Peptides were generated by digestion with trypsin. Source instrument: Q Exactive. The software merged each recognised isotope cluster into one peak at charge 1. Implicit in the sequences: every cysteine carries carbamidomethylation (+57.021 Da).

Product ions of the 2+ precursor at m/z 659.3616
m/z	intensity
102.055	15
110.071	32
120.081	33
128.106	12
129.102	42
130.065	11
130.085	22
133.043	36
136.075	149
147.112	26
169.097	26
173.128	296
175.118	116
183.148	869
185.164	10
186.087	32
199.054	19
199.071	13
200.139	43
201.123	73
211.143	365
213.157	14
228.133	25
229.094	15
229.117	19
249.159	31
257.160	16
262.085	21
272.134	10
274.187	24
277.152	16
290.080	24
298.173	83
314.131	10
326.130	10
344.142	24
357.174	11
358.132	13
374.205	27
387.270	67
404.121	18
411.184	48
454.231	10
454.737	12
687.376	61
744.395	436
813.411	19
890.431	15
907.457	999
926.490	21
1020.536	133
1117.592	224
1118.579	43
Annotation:
- 175.118: y1
- 274.187: y2
- 387.270: y3
- 687.376: y6
- 744.395: y7
- 907.457: y8
- 454.231: y8^2
- 1020.536: y9
- 1117.592: y10
- 201.123: b2
- 298.173: b3
- 257.160: y2-NH3
- 890.431: y8-NH3
- 173.128: a2
- 183.148: int LP-CO
- 185.164: int IV-CO
- 186.087: int GQ
- 211.143: int LP
- 213.157: int IV
- 229.117: int DI
- 249.159: int IY-CO
- 277.152: int IY
- 357.174: int QDI
- 358.132: int GGQD
- 374.205: int PIY
- 136.075: imm(Y)
- 454.737: y8^2 13C
Proposed sequence: SLPIYGGQDIVR - 99%
Elemental formula: C59H96N16O18 | Precursor mass error: -0.2 ppm | Backbone bonds with an ion: 8 of 11 | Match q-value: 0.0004